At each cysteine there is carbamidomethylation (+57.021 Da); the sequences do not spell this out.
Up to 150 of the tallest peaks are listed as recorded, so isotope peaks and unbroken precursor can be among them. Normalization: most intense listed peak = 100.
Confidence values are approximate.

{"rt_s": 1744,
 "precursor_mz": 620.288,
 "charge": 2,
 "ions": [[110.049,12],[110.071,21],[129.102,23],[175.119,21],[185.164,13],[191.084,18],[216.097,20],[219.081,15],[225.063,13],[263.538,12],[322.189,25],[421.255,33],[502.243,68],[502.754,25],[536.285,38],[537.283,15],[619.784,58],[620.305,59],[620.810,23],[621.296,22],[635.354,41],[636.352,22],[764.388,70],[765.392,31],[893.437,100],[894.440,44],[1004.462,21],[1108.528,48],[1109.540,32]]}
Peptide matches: {"MSQEEVN[Deamidated]VFR": "99%"}
Theoretical neutral mass: 1238.5601 Da; Intensity explained: 69%; Cleavages seen: 9 of 9; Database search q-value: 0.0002; Precursor neutral mass: 1238.561 Da; Order not fixed by the main ion series: none
What each peak is: 175.12 -> y1, 191.08 -> a2, 216.10 -> internal-SQ, 219.08 -> b2, 322.19 -> y2, 421.26 -> y3, 502.24 -> y8-H2O(2+), 536.29 -> y4, 635.35 -> y5, 636.35 -> y5 isotope, 764.39 -> y6, 765.39 -> y6 isotope, 893.44 -> y7, 894.44 -> y7 isotope, 1004.46 -> y8-NH3, 1108.53 -> y9, 1109.54 -> y9 isotope

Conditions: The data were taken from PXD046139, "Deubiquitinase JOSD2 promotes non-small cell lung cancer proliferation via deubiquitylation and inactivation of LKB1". Taxonomy: Homo sapiens. Sample details: material: cell lysate affinity pull-down. Proteolytic enzyme: trypsin. Fragmentation by HCD; spectra measured on Q Exactive Plus.